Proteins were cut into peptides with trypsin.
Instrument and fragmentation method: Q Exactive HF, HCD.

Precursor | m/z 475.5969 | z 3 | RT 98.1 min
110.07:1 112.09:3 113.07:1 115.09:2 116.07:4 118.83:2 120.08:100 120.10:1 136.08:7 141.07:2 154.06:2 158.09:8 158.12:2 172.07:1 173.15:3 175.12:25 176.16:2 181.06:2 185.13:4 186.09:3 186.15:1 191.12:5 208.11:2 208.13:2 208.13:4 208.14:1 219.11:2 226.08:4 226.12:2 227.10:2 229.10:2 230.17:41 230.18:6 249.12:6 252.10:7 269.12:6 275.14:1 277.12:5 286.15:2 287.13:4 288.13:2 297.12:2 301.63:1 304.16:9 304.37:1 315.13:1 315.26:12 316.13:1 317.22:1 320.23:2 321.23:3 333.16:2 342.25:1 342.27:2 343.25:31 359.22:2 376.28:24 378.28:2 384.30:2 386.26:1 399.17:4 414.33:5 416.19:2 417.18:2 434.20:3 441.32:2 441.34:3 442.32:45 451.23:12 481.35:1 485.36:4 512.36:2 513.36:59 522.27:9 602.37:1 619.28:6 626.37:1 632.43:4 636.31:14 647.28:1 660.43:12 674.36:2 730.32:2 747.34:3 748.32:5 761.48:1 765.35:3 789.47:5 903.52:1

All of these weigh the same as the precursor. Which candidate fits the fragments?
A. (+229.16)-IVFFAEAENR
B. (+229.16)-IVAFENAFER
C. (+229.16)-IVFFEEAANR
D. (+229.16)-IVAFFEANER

Chosen: B ((+229.16)-IVAFENAFER).

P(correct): 0.99
Peak labels: imm. F = 120.08, b3 = 513.36, b2 = 442.32, intact tag = 230.17, b1 = 343.25, y1 = 175.12, y5 = 636.31, y3 = 451.23, a1 = 315.26, b4 = 660.43, y4 = 522.27, y2 = 304.16, y1-NH3 = 158.09, int(FE-CO) = 249.12, y5-NH3 = 619.28, int(FE) = 277.12, a2 = 414.33, b5 = 789.47, y6-NH3 = 748.32, int(AF-CO) = 191.12, a3 = 485.36, y2-NH3 = 287.13, a4 = 632.43, y6 = 765.35, y3-NH3 = 434.20, int(NA) = 186.09, imm. R-NH3 = 112.09, y6-H2O = 747.34, int(NAF) = 333.16, int(AF) = 219.11, y2-H2O = 286.15, int(ENA-H2O) = 297.12, y3^2 = 226.12, a5 = 761.48, b6 = 903.52, int(ENA) = 315.13